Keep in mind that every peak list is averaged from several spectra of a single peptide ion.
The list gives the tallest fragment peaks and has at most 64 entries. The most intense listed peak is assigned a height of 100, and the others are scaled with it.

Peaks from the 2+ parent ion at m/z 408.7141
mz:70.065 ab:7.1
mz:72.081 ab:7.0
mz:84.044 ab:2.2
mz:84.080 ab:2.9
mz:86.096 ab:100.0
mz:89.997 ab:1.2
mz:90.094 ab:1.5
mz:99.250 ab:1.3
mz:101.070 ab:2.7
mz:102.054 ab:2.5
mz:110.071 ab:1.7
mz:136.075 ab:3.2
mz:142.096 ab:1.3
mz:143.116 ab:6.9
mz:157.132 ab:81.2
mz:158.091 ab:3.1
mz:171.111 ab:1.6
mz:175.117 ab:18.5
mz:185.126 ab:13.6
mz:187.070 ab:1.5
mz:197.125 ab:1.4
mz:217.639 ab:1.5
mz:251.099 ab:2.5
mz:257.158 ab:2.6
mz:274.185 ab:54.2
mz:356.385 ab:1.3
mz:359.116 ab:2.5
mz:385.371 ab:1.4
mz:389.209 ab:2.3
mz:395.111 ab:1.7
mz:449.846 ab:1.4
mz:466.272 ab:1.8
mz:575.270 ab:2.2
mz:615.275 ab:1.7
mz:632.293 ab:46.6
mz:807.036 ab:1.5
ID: ALGEGDVR [very strong]
Modified residues: none
Theoretical neutral mass: 815.4137 Da
Bond coverage: 5 of 7
Stretches of unproven order: A1-L2, E4-G5
Identified fragments: 86.10 = L/I immonium | 157.13 = a2 | 274.19 = y2 | 632.29 = y6 | 175.12 = y1 | 185.13 = b2 | 72.08 = V immonium | 143.12 = int LG-CO | 158.09 = y1-NH3 | 257.16 = y2-NH3 | 102.05 = E immonium | 359.12 = int GEGD | 389.21 = y3 | 575.27 = y5 | 84.04 = E-H2O immonium | 615.28 = y6-NH3 | 171.11 = int LG | 187.07 = int GE

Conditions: Species of origin: Mus musculus. Fragmentation by HCD.